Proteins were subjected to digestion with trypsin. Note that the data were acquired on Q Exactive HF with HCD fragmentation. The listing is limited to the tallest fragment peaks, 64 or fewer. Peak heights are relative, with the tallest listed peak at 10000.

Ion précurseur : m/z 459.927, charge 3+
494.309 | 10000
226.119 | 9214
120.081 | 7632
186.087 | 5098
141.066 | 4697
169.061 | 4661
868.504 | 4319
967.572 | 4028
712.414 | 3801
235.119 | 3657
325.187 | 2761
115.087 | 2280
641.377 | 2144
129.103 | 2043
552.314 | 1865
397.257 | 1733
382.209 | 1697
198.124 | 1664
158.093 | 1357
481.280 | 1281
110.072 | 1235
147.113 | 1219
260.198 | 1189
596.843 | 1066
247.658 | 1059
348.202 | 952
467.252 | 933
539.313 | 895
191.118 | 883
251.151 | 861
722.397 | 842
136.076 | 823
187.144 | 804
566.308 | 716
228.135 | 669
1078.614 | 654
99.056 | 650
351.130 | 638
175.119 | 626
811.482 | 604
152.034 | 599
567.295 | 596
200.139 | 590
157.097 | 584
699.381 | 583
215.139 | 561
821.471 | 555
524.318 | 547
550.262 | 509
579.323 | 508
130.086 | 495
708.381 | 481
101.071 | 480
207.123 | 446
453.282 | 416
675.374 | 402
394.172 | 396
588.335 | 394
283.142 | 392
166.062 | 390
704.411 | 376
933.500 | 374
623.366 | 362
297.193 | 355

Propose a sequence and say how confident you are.
ANPQVGVAFPHIK
Estimated probability: 0.99

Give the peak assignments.
| m/z | ion |
|---|---|
| 494.309 | y4 |
| 226.119 | internal PQ |
| 120.081 | F immonium |
| 186.087 | b2 |
| 169.061 | b2-NH3 |
| 868.504 | y8 |
| 967.572 | y9 |
| 712.414 | y6 |
| 235.119 | internal PH |
| 325.187 | internal PQV |
| 641.377 | y5 |
| 129.103 | y1-H2O |
| 552.314 | internal PQVGVA |
| 397.257 | y3 |
| 382.209 | internal PQVG |
| 198.124 | internal PQ-CO |
| 158.093 | a2 |
| 481.280 | internal PQVGV |
| 110.072 | H immonium |
| 147.113 | y1 |
| 260.198 | y2 |
| 596.843 | y11^2 |
| 247.658 | y4^2 |
| 348.202 | y6-NH3^2 |
| 251.151 | internal HI |
| 228.135 | internal QV |
| 1078.614 | y10-NH3 |
| 811.482 | y7 |
| 567.295 | b6 |
| 200.139 | internal QV-CO |
| 157.097 | internal VG |
| 550.262 | b6-NH3 |
| 130.086 | y1-NH3 |
| 101.071 | Q immonium |
| 207.123 | internal PH-CO |
| 394.172 | b4-NH3 |
| 588.335 | y11-NH3^2 |
| 283.142 | b3 |